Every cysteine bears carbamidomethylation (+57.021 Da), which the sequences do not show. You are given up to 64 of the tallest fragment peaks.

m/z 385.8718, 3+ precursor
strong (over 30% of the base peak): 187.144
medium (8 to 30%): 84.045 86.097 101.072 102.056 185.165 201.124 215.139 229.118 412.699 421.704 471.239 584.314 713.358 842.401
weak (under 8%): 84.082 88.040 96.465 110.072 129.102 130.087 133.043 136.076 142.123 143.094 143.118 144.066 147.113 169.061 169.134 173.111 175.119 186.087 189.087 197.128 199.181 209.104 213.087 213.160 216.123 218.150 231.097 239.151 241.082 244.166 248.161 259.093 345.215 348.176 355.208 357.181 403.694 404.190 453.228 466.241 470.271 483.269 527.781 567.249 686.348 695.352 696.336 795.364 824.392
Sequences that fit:
* TLVEETQHAK - 0.99
Calculated monoisotopic mass: 1154.5932 Da; Mass error: +0.4 ppm; Intensity explained: 87%; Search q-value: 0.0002; From protein: Atad-3 (WBGene00112230, A0A2A6B7N8); Position in protein: 150-159; Species: Pristionchus pacificus; Order not shown by the fragments: none
Assigned peaks: 147.11 = y1, 218.15 = y2, 355.21 = y3, 483.27 = y4, 584.31 = y5, 713.36 = y6, 357.18 = y6++, 842.40 = y7, 421.70 = y7++, 471.24 = y8++, 527.78 = y9++, 215.14 = b2, 129.10 = y1-H2O, 130.09 = y1-NH3, 201.12 = y2-NH3, 466.24 = y4-NH3, 695.35 = y6-H2O, 696.34 = y6-NH3, 348.18 = y6-H2O++, 824.39 = y7-H2O, 412.70 = y7-H2O++, 197.13 = b2-H2O, 187.14 = a2, 185.17 = internal LV-CO, 209.10 = internal HA, 213.09 = internal ET-H2O, 213.16 = internal LV, 229.12 = internal VE, 231.10 = internal ET, 241.08 = internal EE-H2O, 259.09 = internal EE, 84.05 = imm(E-H2O), 84.08 = imm(K-NH3), 86.10 = imm(L/I), 101.07 = imm(Q), 102.06 = imm(E), 110.07 = imm(H)

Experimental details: The study's record names Caenorhabditis briggsae and Pristionchus pacificus. Sample conditions: material: whole animals (gravid adults); genotype: wild type; treatment: IgG control (rabbit IgG); time: adult; extract: immunoprecipitation. Digestion enzyme: trypsin. MS instrument: Q Exactive Plus | fragmentation: HCD.